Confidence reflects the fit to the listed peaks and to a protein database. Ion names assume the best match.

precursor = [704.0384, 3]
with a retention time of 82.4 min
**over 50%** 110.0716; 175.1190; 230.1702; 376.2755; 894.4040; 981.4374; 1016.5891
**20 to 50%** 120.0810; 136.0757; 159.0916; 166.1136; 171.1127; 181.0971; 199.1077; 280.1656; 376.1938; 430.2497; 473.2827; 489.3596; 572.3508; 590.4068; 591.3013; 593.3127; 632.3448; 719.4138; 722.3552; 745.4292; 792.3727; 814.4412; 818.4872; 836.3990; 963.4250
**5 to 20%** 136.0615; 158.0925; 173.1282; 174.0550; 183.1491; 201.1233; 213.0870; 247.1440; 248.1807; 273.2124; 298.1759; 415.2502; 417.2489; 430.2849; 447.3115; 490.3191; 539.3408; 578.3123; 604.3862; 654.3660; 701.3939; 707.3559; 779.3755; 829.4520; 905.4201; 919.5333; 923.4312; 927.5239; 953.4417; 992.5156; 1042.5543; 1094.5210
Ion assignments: 175.1190 is y1 | 473.2827 is y5 | 572.3508 is y6 | 719.4138 is y7 | 818.4872 is y8 | 919.5333 is y9 | 1016.5891 is y10 | 430.2497 is b2 | 593.3127 is b3 | 722.3552 is b4 | 779.3755 is b5 | 894.4040 is b6 | 981.4374 is b7 | 1094.5210 is b8 | 158.0925 is y1-NH3 | 963.4250 is b7-H2O | 273.2124 is a1 | 953.4417 is a7 | 280.1656 is SIP-H2O internal | 298.1759 is SIP internal | 417.2489 is VFVA internal | 120.0810 is immonium F | 136.0757 is immonium Y | 230.1702 is whole tag
Assignment: [TMT6plex]-AEYEGDSIPTVFVAVAGR (0.99)
Mods: a TMT 6/10/11-plex tag on the N-terminus
Molecular formula: C92[13C]4H149N22[15N]O30
Theoretical neutral mass: 2109.0945 Da
Share of listed intensity explained: 48%
Cleavages seen: 13 of 17
Stretches of unproven order: A1-E2, A14-G17
Probably mixed in: [TMT6plex]-NAYEESLDQLETLK[TMT6plex] (3+, m/z 704.38): 376.2755 is y1 | 415.2502 is b2 | 489.3596 is y2 | 578.3123 is b3 | 590.4068 is y3 | 707.3559 is b4 | 836.3990 is b5 | 923.4312 is b6

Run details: The specimen is from Equus caballus. Experimental condition: strain: Warmblood; material: gluteus medius muscle; mixed groups: myofibrillar myopathy and control horses in one TMT10 set; extract: RIPA buffer protein extract, tryptic peptides. Enzymatic digestion was performed using trypsin. Tandem mass spectra were obtained on Q Exactive HF.